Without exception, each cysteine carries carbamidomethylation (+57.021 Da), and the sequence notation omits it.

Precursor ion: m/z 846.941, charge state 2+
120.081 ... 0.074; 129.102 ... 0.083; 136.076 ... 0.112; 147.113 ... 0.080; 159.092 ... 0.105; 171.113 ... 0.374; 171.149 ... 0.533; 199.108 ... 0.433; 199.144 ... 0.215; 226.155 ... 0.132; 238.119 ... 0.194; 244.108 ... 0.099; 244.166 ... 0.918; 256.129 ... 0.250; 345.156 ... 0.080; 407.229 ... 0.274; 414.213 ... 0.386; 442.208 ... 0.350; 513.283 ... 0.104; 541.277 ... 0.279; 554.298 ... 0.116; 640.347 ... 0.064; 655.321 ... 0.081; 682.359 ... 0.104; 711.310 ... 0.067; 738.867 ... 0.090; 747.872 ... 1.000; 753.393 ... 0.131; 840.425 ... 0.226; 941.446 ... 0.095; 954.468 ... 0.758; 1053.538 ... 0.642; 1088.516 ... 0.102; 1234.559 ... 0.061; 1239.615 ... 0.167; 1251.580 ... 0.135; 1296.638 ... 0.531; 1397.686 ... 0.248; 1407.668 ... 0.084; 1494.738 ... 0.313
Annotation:
120.081  imm. F
129.102  y1-18
136.076  imm. Y
147.113  y1
159.092  imm. W
171.113  int(PT-28)
171.149  a2
199.108  int(PT)
199.144  b2
226.155  y2-18
238.119  int(PTG-18)
244.108  int(GW)
244.166  y2
256.129  int(PTG)
345.156  int(TGW)
407.229  y3
442.208  int(PTGW)
541.277  int(PTGWV)
554.298  y4
640.347  b6
655.321  int(PTGWVN)
682.359  y5
738.867  y13-18^2
747.872  y13^2
753.393  y6
840.425  y7
954.468  y8
1053.538  y9
1239.615  y10
1296.638  y11
1397.686  y12
1494.738  y13
Ranking: {"VVPTGWVNSAQFYPK": "99%"}
Modified residues: none
Calculated mass: 1691.8671 Da
Share of listed intensity explained: 90%
Bond coverage: 13 of 14
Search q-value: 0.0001
Source protein: WD repeat-containing protein slr1409 (slr1409, P73594)
Protein positions: 251-265
Protein's organism: Synechocystis sp.
Neutral mass: 1691.867 Da
Residues whose order the peaks leave open: none

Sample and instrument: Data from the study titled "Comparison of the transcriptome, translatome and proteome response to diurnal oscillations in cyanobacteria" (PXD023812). Material from Synechocystis sp. PCC 6803 substr. GT-I was analysed. Sample conditions: strain: PCC 6803 substrain GT-I; material: cells; medium: BG-11; setting: turbidostat photobioreactor, artificial day-night light regime, 7% CO2. Proteins were digested with trypsin. How were the spectra acquired? On Q Exactive HF, using HCD.